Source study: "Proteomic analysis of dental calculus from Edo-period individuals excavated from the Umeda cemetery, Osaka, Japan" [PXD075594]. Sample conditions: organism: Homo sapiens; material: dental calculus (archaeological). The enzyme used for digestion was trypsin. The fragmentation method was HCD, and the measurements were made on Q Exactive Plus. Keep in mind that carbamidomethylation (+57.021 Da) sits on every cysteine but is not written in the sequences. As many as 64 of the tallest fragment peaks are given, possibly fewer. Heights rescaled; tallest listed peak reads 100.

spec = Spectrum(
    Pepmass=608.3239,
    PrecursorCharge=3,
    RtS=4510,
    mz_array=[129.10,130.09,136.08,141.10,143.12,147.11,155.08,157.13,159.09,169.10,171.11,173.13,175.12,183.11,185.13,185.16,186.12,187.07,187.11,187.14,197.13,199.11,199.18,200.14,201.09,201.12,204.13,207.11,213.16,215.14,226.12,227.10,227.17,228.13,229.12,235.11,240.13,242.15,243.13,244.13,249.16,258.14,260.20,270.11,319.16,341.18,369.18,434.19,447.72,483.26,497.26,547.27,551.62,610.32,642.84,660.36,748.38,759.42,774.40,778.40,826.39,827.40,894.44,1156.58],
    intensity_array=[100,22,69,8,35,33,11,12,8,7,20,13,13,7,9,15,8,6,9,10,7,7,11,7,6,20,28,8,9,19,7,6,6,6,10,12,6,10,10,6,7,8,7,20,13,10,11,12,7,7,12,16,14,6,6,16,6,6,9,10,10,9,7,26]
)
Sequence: GLPGDVKPGDQVLIDDGK (very strong, 99%)
Modifications: none | Error: +1.4 ppm | Bond coverage: 11 of 17 | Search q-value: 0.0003 | Neutral mass: 1821.950 Da | Stretches of unproven order: G1-L2, G4-V6, P8-Q11
Peak assignments:
147.11,y1
204.13,y2
319.16,y3
434.19,y4
547.27,y5
660.36,y6
759.42,y7
1156.58,y11
642.84,y12++
778.40,y15++
551.62,y16+++
171.11,b2
129.10,y1-H2O
130.09,y1-NH3
186.12,y2-H2O
187.11,y2-NH3
143.12,a2
270.11,internal PGD
369.18,internal PGDV